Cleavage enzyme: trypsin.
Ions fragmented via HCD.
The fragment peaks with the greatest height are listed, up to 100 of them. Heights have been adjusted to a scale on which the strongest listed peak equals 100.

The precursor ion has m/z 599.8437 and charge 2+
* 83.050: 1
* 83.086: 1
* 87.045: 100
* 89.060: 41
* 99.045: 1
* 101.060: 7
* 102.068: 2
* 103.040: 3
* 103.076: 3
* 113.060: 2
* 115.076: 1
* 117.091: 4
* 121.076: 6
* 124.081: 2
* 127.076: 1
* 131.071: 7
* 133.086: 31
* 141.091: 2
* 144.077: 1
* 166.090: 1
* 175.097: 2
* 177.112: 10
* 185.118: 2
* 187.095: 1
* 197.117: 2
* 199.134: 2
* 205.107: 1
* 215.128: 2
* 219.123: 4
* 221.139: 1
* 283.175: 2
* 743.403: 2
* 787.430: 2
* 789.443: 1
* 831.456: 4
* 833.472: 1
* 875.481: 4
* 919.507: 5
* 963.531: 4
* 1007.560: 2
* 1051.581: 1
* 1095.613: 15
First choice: unknown